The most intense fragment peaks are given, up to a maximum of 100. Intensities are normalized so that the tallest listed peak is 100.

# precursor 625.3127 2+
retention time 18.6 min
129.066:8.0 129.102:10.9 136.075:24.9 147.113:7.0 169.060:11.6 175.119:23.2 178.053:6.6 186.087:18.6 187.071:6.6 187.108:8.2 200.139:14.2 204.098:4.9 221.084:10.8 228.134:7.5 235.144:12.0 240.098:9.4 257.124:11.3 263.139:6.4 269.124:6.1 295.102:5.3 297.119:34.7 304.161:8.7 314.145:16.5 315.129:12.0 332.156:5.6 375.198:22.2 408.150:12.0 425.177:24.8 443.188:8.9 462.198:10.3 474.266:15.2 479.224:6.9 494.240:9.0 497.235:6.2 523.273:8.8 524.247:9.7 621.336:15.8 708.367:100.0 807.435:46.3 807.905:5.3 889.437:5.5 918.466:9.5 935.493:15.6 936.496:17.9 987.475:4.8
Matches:
#1 EGQQVSFVAER | 99%
PTMs: none
Molecular formula: C53H84N16O19
Calculated monoisotopic mass: 1248.6099 Da
Mass error: +0.8 ppm
Matched intensity: 72%
Neutral mass: 1248.611 Da
Order not shown by the fragments: E1-G2
What each peak is:
175.119,y1
304.161,y2
375.198,y3
474.266,y4
621.336,y5
708.367,y6
807.435,y7
935.493,y8
187.071,b2
315.129,b3
443.188,b4
918.466,y8-17
523.273,y9-18(2+)
169.060,b2-18
297.119,b3-18
425.177,b4-18
524.247,b5-18
186.087,internal GQ
187.108,internal VS
200.139,internal QV-28
228.134,internal QV
257.124,internal QQ
314.145,internal GQQ
936.496,y8+i

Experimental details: Recorded for this sample: material: biological traces on historical clothing; extract: SDS-PAGE single band, trypsin digest. The sample was digested using trypsin. MS/MS acquired on Orbitrap Astral.